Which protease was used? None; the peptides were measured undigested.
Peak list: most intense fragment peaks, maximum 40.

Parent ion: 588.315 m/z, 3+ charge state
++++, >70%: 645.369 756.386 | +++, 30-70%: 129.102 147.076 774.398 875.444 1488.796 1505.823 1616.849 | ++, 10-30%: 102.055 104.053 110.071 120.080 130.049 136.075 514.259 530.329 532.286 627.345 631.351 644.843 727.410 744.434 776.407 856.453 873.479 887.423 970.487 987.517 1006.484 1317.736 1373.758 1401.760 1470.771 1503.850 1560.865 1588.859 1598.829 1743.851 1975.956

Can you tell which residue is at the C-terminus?
Q = glutamine.

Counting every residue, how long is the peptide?
Length: 15 residues.

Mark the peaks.
b6 (645.369), b14 (1616.849), b13 (1488.796), y1 (147.076), y8-NH3 (970.487), b13-H2O (1470.771), y1-NH3 (130.049), imm. M (104.053), b14-H2O (1598.829), y8 (987.517), b5 (532.286), y6 (744.434), b7 (776.407), b2-H2O^2 (120.080), y7 (873.479), y5 (631.351), b12 (1401.760), a14 (1588.859), imm. E (102.055), b11^2 (644.843), y6-NH3 (727.410), a12 (1373.758), y7-NH3 (856.453)

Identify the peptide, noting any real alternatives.
KQAFGIMNELRLSQQ
Confidence: near certain

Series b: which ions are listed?
b5, b6, b7, b11, b12, b13 and b14.